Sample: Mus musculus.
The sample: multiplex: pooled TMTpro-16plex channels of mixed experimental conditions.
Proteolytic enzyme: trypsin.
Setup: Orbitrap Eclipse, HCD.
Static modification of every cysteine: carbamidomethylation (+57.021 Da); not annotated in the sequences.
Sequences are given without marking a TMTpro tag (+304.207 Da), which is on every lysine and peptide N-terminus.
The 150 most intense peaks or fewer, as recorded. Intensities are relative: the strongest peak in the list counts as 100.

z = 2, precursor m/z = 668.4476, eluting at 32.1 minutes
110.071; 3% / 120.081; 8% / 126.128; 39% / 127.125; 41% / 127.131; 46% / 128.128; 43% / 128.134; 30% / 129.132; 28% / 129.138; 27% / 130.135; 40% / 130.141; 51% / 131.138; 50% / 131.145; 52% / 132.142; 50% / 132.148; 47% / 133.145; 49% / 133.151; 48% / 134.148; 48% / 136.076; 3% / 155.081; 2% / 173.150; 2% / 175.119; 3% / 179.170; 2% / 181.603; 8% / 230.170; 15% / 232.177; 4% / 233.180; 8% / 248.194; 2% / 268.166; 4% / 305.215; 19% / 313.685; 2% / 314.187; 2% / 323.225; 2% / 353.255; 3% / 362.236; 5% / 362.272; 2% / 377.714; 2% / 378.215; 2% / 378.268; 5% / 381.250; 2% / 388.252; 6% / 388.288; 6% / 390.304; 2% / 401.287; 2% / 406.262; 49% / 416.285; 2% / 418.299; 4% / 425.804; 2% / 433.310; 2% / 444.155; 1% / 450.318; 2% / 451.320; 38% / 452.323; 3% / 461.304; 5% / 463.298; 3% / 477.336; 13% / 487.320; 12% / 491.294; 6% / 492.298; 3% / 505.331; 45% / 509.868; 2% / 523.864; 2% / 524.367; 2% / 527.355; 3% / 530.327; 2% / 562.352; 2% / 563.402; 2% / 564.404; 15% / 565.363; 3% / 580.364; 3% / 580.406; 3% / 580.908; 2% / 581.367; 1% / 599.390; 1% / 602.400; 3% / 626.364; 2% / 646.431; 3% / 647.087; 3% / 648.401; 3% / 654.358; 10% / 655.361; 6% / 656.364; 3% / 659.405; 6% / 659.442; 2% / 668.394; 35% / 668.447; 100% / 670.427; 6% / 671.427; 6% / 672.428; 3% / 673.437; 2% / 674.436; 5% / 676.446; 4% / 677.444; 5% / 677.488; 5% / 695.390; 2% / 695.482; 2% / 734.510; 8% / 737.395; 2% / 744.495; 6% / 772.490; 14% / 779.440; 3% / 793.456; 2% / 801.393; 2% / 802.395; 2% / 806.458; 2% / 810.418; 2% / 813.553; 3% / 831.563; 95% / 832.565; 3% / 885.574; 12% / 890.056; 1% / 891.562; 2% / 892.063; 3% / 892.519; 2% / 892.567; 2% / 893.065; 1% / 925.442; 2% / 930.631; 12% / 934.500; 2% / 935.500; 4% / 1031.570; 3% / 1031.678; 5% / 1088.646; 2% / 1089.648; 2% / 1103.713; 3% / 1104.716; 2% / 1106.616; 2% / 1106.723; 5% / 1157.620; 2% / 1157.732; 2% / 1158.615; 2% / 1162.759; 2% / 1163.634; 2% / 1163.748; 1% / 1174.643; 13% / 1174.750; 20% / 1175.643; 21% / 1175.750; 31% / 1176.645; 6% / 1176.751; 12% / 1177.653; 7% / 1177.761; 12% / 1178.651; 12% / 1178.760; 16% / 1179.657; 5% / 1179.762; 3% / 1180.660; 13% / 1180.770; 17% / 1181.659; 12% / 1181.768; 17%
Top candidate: TVPGLLK, 99%
Chemical formula: C50[13C]14H112N10[15N]4O15
Theoretical neutral mass: 1334.8783 Da
Mass error: +1.8 ppm
Intensity explained: 68%
Protein's organism: Mus musculus
Precursor neutral mass: 1334.881 Da
Annotation:
y1: 451.320
y2: 564.404
y3: 677.488
y4: 734.510
y5: 831.563
y5²⁺: 416.285
y6: 930.631
b1: 406.262
b2: 505.331
b4: 659.405
b5: 772.490
b6: 885.574
y1-H2O: 433.310
b2-H2O: 487.320
a1: 378.268
a2: 477.336
a5: 744.495
p-H2O²⁺: 659.442
p²⁺: 668.447
PG internal: 155.081
PGL internal: 268.166
PGLL internal: 381.250
whole tag: 305.215
reporter ion: 126.128
reporter ion: 127.125
reporter ion: 127.131
reporter ion: 128.128
reporter ion: 128.134
reporter ion: 129.132
reporter ion: 129.138
reporter ion: 130.135
reporter ion: 130.141
reporter ion: 131.138
reporter ion: 131.145
reporter ion: 132.142
reporter ion: 132.148
reporter ion: 133.145
reporter ion: 133.151
reporter ion: 134.148
y1 M+1: 452.323
y5 M+1: 832.565